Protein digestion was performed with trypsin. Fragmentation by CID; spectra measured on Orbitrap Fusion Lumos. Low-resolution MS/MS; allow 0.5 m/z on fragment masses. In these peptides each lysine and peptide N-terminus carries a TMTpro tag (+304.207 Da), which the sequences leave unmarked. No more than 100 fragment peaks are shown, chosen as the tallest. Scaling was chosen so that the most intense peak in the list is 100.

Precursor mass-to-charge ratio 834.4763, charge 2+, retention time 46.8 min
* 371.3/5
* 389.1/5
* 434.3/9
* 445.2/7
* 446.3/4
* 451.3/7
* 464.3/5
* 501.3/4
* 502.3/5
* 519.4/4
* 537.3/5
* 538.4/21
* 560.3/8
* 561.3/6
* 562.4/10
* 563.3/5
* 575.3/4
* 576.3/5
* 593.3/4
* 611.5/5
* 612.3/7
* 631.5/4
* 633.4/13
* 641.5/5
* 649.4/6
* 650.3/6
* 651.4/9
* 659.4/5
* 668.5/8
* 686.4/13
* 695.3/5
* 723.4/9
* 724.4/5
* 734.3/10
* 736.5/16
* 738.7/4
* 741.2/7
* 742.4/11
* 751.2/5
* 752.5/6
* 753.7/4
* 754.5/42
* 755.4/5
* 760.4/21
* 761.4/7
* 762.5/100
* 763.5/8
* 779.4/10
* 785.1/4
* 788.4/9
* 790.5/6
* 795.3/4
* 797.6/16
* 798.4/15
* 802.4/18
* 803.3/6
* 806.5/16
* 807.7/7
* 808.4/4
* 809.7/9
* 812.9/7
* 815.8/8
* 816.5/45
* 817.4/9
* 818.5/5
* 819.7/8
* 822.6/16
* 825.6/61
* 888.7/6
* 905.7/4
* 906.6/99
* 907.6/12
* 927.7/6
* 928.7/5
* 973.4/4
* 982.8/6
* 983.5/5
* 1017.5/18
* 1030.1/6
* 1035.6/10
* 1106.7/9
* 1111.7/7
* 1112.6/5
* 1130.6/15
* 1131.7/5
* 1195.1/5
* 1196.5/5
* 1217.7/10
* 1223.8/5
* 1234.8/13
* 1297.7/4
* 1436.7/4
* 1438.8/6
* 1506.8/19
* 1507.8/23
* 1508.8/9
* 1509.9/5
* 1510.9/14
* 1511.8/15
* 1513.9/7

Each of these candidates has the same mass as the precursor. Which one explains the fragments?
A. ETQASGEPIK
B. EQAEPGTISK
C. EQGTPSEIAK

Best fit: B

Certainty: 99%
Annotation: 451.3 [y1] | 538.4 [y2] | 651.4 [y3] | 752.5 [y4] | 906.6 [y6] | 1035.6 [y7] | 1106.7 [y8] | 1234.8 [y9] | 434.3 [b1] | 562.4 [b2] | 633.4 [b3] | 762.5 [b4] | 1017.5 [b7] | 1130.6 [b8] | 1217.7 [b9] | 888.7 [y6-H2O] | 734.3 [a4] | 825.6 [p-H2O 2+] | 563.3 [b2 M+1] | 763.5 [b4 M+1] | 907.6 [y6 M+1] | 1131.7 [b8 M+1]